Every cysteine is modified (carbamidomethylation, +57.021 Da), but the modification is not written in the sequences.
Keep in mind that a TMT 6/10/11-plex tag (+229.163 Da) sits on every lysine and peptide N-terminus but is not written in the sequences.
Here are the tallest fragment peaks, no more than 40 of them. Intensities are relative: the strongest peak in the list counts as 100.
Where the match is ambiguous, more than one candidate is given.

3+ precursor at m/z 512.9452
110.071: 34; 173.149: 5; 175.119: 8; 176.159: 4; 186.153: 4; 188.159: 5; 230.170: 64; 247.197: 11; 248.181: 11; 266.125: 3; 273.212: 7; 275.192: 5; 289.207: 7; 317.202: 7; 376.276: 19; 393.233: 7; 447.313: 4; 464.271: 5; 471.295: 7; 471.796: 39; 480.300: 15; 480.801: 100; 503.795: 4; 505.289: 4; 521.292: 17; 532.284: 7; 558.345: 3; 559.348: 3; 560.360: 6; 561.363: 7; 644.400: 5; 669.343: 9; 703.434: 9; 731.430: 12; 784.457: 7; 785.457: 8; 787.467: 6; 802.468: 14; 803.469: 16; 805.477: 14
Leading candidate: YAGPLHHQTQR
ID confidence: secure
Alternative assignments: none found
Modifications: only the fixed ones
Formula: C65[13C]4H106N21[15N]O18
Bonds covered: 7 of 10
Taxon: Mus musculus
Peak assignments:
110.071: 34 "immonium H"; 173.149: 5 "n/a"; 175.119: 8 "y1+"; 176.159: 4 "n/a"; 186.153: 4 "n/a"; 188.159: 5 "n/a"; 230.170: 64 "whole tag"; 247.197: 11 "n/a"; 248.181: 11 "n/a"; 266.125: 3 "n/a"; 273.212: 7 "n/a"; 275.192: 5 "n/a"; 289.207: 7 "n/a"; 317.202: 7 "n/a"; 376.276: 19 "n/a"; 393.233: 7 "b1+"; 447.313: 4 "n/a"; 464.271: 5 "b2+"; 471.295: 7 "n/a"; 471.796: 39 "n/a"; 480.300: 15 "n/a"; 480.801: 100 "n/a"; 503.795: 4 "n/a"; 505.289: 4 "n/a"; 521.292: 17 "b3+"; 532.284: 7 "y4+"; 558.345: 3 "n/a"; 559.348: 3 "n/a"; 560.360: 6 "n/a"; 561.363: 7 "n/a"; 644.400: 5 "n/a"; 669.343: 9 "y5+"; 703.434: 9 "a5+"; 731.430: 12 "b5+"; 784.457: 7 "n/a"; 785.457: 8 "n/a"; 787.467: 6 "n/a"; 802.468: 14 "n/a"; 803.469: 16 "n/a"; 805.477: 14 "n/a"

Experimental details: The sample was sourced from Mus musculus. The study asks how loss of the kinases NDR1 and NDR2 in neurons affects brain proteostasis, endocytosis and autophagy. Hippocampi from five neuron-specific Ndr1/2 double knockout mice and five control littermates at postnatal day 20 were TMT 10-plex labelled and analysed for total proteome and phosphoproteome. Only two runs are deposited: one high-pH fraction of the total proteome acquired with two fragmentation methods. Sample conditions: strain: C57BL/6J background; material: hippocampus; time: postnatal day 20; extract: total proteome (phospho-enrichment flow-through), high-pH reversed-phase fraction; tmt mix: 5 control and 5 Ndr1/2 double knockout hippocampi; fraction: high-pH fraction 4. Peptides were generated by digestion with trypsin. Instrument: Orbitrap Eclipse (fragmentation by HCD).